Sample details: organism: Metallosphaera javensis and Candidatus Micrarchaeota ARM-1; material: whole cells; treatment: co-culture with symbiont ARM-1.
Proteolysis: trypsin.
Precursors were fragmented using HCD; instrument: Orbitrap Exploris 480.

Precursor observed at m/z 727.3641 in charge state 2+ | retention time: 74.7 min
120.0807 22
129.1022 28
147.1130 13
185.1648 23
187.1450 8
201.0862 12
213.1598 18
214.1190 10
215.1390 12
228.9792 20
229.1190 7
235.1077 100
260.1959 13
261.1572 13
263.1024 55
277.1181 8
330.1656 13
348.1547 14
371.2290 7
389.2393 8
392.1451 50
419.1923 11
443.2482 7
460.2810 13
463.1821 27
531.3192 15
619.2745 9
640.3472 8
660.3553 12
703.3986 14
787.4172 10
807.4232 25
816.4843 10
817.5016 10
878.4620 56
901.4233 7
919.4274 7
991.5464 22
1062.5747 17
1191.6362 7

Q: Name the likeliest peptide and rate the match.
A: DFEAIAFEAAELK - 0.99

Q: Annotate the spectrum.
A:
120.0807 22 imm. F
129.1022 28 y1-18
147.1130 13 y1
185.1648 23 ?
187.1450 8 ?
201.0862 12 internal EA
213.1598 18 ?
214.1190 10 ?
215.1390 12 ?
228.9792 20 ?
229.1190 7 ?
235.1077 100 a2
260.1959 13 y2
261.1572 13 ?
263.1024 55 b2
277.1181 8 internal FE
330.1656 13 ?
348.1547 14 internal FEA
371.2290 7 y3-18
389.2393 8 y3
392.1451 50 b3
419.1923 11 internal AFEA
443.2482 7 y4-17
460.2810 13 y4
463.1821 27 b4
531.3192 15 y5
619.2745 9 ?
640.3472 8 ?
660.3553 12 y6
703.3986 14 ?
787.4172 10 ?
807.4232 25 y7
816.4843 10 ?
817.5016 10 ?
878.4620 56 y8
901.4233 7 ?
919.4274 7 ?
991.5464 22 y9
1062.5747 17 y10
1191.6362 7 ?

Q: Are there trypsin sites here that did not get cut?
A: Zero.

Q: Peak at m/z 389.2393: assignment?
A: What appears at m/z 389.2393 is y3, namely the last 3 residues (ELK), charge 1+.

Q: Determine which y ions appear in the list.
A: y1, y2, y3, y4, y5, y6, y7, y8, y9 and y10.